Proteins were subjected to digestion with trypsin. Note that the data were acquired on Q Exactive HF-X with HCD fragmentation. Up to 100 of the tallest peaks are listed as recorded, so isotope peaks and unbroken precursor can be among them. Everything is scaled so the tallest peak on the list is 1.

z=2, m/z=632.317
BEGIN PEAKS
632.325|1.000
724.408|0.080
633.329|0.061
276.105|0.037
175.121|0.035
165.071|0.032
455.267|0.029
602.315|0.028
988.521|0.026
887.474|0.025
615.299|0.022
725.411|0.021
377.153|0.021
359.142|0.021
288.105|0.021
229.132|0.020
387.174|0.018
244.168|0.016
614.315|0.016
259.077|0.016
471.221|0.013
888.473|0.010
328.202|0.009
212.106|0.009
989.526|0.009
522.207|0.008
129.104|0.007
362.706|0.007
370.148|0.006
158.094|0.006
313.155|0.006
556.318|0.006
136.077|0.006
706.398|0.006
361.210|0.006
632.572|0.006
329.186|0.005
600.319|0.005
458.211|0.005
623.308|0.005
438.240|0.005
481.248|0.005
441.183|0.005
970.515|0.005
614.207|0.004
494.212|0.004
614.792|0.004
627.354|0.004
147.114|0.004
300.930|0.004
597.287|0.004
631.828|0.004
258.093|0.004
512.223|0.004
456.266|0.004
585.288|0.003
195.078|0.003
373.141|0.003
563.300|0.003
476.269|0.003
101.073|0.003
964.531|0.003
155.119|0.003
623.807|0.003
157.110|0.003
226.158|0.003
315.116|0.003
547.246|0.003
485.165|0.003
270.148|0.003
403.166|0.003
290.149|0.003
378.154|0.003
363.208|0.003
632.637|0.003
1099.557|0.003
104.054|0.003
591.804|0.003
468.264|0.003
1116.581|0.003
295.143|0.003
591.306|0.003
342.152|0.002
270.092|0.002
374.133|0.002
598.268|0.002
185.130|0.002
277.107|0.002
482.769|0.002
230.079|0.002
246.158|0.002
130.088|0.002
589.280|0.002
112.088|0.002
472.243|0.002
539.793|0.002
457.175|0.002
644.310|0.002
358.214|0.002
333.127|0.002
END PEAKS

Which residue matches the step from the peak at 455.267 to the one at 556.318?
Subtraction gives 101.051, which matches the residue mass of threonine (T) (101.048).

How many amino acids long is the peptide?
The peptide is 11 residues long.

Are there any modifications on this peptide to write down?
Yes, the peptide carries oxidation on M1.

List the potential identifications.
#1 M(ox)QTYPATPNPK [very high, 99%]

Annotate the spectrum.
724.408 y7, 276.105 b2, 455.267 y4, 988.521 y9, 887.474 y8, 725.411 y7 13C, 377.153 b3, 359.142 b3-H2O, 244.168 y2, 259.077 b2-NH3, 888.473 y8 13C, 212.106 b2-CH4SO, 989.526 y9 13C, 522.207 b4-H2O, 129.104 y1-H2O, 362.706 y7 2+, 313.155 b3-CH4SO, 556.318 y5, 136.077 immonium Y, 706.398 y7-H2O, 623.308 parent-H2O 2+, 438.240 y4-NH3, 481.248 PATPN internal, 970.515 y9-H2O, 627.354 y6, 147.114 y1, 258.093 b2-H2O, 456.266 y4 13C, 101.073 immonium Q, 623.807 parent-H2O 2+ 13C, 226.158 y2-H2O, 270.148 y5-NH3 2+, 378.154 b3 13C, 363.208 y7 2+ 13C, 1099.557 y10-NH3, 104.054 immonium M, 1116.581 y10, 277.107 b2 13C, 130.088 y1-NH3, 644.310 b6-CH4SO, 358.214 y3

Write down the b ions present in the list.
b2 and b3.

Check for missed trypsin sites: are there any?
None present.

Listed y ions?
y1, y2, y3, y4, y5, y6, y7, y8, y9 and y10.